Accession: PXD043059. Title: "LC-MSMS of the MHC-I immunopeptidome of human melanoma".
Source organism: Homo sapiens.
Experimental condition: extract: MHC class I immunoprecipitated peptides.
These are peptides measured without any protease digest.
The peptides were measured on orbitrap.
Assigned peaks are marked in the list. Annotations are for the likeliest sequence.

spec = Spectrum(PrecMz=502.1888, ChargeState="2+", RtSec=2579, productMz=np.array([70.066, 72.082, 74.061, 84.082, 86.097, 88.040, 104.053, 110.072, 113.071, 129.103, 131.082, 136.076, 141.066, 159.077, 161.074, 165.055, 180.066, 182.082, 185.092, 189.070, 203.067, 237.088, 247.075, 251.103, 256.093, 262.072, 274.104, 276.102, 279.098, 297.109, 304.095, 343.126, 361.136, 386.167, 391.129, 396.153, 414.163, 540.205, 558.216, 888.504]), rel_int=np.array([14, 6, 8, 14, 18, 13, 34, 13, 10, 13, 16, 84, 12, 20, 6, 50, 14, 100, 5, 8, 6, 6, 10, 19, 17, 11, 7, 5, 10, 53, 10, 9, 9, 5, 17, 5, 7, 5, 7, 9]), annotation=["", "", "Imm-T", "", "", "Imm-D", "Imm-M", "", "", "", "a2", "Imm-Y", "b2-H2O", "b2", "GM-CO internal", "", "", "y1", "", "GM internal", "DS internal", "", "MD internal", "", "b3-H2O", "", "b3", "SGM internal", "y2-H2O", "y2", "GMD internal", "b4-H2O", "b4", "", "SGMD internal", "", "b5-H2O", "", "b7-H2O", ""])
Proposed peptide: GTDSASGMDY
Estimated confidence: 0.99
PTMs: none; Formula: C39H58N10O19S; Protein match: Dipeptidyl peptidase 1 (CTSC, P53634); Residues: 413-422; Observed mass: 1002.363 Da